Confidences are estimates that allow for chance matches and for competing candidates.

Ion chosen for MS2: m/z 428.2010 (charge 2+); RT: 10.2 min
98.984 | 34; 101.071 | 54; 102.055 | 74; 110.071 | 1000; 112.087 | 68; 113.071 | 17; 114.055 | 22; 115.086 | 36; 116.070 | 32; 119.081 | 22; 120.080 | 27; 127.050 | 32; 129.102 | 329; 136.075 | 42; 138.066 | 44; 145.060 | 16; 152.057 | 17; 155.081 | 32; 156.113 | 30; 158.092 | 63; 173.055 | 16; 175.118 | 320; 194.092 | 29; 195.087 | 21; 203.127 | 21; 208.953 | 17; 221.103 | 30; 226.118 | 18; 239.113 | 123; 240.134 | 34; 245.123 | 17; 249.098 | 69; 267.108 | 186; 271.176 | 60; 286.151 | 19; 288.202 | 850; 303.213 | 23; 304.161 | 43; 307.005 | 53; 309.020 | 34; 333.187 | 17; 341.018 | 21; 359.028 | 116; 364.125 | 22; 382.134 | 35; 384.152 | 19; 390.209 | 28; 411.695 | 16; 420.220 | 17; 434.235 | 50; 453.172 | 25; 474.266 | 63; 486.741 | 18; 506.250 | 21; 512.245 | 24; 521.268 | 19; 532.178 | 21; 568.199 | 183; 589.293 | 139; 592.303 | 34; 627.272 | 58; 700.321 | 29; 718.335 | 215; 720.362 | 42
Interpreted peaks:
110.071 → immonium H
288.202 → y2
175.118 → y1
718.335 → y6
267.108 → b2
568.199 → b5
589.293 → y5
239.113 → a2
102.055 → immonium E
249.098 → b2-H2O
112.087 → immonium R-NH3
474.266 → y4
158.092 → y1-NH3
271.176 → y2-NH3
382.134 → b3
700.321 → y6-H2O
453.172 → b4
364.125 → b3-H2O
Peptide: HEDADIR
Match probability: 0.99
Next best: -
Modifications: none; Formula: C34H54N12O14; Precursor neutral mass: 854.387 Da; Order taken from the database: none

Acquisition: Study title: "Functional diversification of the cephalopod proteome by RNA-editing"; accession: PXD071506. Organisms in this study: Homo sapiens and Doryteuthis pealeii. enzyme=trypsin. Instrument: Orbitrap Exploris 480, HCD.